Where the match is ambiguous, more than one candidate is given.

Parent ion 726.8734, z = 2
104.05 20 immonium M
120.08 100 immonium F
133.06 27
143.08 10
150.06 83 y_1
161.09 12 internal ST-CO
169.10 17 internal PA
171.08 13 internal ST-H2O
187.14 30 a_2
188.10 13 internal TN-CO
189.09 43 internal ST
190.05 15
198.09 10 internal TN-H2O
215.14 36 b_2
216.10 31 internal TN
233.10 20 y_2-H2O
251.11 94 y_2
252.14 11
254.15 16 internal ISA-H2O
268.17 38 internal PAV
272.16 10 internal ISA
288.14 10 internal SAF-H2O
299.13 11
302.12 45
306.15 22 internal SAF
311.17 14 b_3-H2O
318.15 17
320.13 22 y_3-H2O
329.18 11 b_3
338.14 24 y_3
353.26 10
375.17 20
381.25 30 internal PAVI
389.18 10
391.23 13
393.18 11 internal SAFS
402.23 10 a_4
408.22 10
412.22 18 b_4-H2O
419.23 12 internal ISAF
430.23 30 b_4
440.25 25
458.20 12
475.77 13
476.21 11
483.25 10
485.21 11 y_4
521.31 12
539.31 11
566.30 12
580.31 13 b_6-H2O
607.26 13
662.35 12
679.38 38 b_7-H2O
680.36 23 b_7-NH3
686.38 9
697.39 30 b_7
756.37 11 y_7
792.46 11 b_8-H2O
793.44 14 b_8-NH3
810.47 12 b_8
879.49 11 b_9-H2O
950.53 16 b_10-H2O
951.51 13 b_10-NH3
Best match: LTNTPAVISAFSTM
Match confidence: 0.99
Competing matches: none found
Mods: none
Elemental formula: C64H105N15O21S
Theoretical neutral mass: 1451.7330 Da
Intensity explained: 75%
Bonds covered: 9 of 13
Protein match: ATP synthase peripheral stalk subunit OSCP, mitochondrial (ATP5PO, P13621)
Residues: 118-131
Neutral mass: 1451.732 Da
Termini: one end was not made by the enzyme
Residues the ladder does not order: L1-T2, P5-V7, S9-A10

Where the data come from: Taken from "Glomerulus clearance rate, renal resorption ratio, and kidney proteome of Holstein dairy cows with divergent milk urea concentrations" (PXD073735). The analysed material came from Bos taurus. The proteins had been digested by trypsin. Run on Q Exactive HF.